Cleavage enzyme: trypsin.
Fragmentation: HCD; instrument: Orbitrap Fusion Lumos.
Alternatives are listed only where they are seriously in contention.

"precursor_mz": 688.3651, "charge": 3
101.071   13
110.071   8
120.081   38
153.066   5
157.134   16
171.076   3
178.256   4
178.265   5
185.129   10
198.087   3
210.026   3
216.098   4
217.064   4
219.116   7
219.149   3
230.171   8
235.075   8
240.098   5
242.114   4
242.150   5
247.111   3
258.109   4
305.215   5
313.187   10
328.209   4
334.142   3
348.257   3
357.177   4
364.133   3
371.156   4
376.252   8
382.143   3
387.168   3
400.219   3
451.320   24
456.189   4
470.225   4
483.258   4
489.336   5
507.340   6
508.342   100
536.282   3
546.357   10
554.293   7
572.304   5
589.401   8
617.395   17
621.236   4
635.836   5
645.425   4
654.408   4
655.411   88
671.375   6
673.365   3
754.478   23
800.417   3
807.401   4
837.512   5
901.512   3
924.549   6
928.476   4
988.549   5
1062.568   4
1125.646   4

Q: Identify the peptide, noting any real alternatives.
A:
  ALQSTAVEQFSM(ox)VFGK(tmtpro) (confidence 0.99)

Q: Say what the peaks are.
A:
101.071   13 imm. Q
110.071   8 unassigned
120.081   38 imm. F
153.066   5 unassigned
157.134   16 a2
171.076   3 unassigned
178.256   4 unassigned
178.265   5 unassigned
185.129   10 b2
198.087   3 int. QS-H2O
210.026   3 unassigned
216.098   4 int. QS
217.064   4 int. SM(ox)-H2O
219.116   7 int. M(ox)V-CO
219.149   3 unassigned
230.171   8 unassigned
235.075   8 int. SM(ox)
240.098   5 int. EQ-H2O
242.114   4 unassigned
242.150   5 int. LQ
247.111   3 int. M(ox)V
258.109   4 int. EQ
305.215   5 intact tag
313.187   10 b3
328.209   4 y3++
334.142   3 int. SM(ox)V
348.257   3 unassigned
357.177   4 int. VEQ
364.133   3 int. FSM(ox)-H2O
371.156   4 unassigned
376.252   8 unassigned
382.143   3 int. FSM(ox)
387.168   3 unassigned
400.219   3 b4
451.320   24 y1
456.189   4 unassigned
470.225   4 unassigned
483.258   4 b5-H2O
489.336   5 unassigned
507.340   6 unassigned
508.342   100 y2
536.282   3 unassigned
546.357   10 unassigned
554.293   7 b6-H2O
572.304   5 b6
589.401   8 unassigned
617.395   17 unassigned
621.236   4 unassigned
635.836   5 unassigned
645.425   4 unassigned
654.408   4 unassigned
655.411   88 y3
671.375   6 b7
673.365   3 unassigned
754.478   23 y4
800.417   3 b8
807.401   4 unassigned
837.512   5 y5-CH4SO
901.512   3 y5
924.549   6 y6-CH4SO
928.476   4 b9
988.549   5 y6
1062.568   4 unassigned
1125.646   4 unassigned

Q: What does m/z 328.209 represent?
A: That's y3++ at m/z 328.209, in other words the last 3 residues (FGK), charge 2+.

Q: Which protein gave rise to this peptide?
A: Atypical kinase COQ8A, mitochondrial (Coq8a, Q60936), residues 42 to 57.